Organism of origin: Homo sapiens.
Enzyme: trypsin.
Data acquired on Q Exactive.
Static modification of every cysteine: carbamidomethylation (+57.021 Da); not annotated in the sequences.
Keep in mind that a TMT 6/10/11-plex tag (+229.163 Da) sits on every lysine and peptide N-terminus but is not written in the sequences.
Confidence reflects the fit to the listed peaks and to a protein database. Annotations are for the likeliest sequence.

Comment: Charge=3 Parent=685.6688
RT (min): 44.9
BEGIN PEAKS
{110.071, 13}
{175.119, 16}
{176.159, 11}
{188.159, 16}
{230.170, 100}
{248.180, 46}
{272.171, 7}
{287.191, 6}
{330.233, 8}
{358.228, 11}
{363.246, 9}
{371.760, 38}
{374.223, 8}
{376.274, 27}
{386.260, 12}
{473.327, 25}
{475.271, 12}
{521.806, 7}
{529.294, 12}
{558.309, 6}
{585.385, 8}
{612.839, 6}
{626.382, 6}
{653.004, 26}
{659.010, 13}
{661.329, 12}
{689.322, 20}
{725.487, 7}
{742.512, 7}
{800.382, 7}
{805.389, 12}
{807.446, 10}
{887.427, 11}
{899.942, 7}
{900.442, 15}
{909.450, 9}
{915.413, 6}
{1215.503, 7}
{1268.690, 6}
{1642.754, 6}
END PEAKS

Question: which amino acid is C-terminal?
Lysine, symbol K.

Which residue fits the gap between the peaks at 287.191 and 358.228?
The separation is 71.037, consistent with alanine (A) at residue mass 71.037.

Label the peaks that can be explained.
- y1 +K, 376.27
- y4 +PLR, 742.51
- y4(2+), 371.76
- b1 +G, 287.19
- b2 +A, 358.23
- b4 +GN, 529.29
- b5 +C, 689.32
- b7 +PE, 915.41
- y4-NH3, 725.49
- y4-NH3(2+), 363.25
- y7-H3PO4(2+), 521.81
- y9-H3PO4, 1268.69
- b10-H3PO4, 1215.50
- a2, 330.23
- a5, 661.33
- a7, 887.43
- parent-H3PO4(3+), 653.00
- whole tag, 230.17

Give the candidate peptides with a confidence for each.
GAGNCPECGT(+79.97)PLRK
Conf.: very high